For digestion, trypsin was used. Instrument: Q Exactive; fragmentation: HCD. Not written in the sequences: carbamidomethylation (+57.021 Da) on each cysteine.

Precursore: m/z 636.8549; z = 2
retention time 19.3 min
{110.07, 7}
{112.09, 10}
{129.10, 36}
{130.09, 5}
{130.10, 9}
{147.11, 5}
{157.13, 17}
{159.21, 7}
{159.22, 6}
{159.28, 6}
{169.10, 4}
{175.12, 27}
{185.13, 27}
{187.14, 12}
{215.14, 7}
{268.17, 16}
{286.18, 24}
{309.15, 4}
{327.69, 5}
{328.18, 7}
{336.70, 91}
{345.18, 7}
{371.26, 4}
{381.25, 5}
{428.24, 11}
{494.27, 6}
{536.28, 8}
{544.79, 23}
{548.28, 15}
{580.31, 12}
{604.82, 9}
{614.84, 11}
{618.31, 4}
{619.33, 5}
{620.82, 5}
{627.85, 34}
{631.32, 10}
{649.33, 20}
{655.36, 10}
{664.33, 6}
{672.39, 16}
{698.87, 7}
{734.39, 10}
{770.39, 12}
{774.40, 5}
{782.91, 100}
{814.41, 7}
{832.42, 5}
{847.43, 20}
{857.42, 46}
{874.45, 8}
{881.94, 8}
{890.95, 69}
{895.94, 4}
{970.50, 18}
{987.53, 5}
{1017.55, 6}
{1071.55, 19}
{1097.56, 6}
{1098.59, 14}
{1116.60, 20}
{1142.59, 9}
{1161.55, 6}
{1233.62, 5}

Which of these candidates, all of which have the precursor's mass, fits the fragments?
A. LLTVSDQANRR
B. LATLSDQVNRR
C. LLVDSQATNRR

Choice B, LATLSDQVNRR.

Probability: 99%
Marked peaks: 112.09 is imm. R-NH3, 157.13 is a2, 175.12 is y1, 185.13 is b2, 187.14 is TL-CO internal, 215.14 is TL internal, 268.17 is b3-H2O, 286.18 is b3, 328.18 is y5-NH3++, 336.70 is y5++, 381.25 is b4-H2O, 428.24 is y3-NH3, 494.27 is y8++, 536.28 is y9-NH3++, 544.79 is y9++, 580.31 is y10++, 627.85 is precursor-H2O++, 655.36 is y5-NH3, 672.39 is y5, 770.39 is y6-NH3, 857.42 is y7-NH3, 874.45 is y7, 970.50 is y8-NH3, 987.53 is y8, 1071.55 is y9-NH3, 1098.59 is b10, 1142.59 is y10-NH3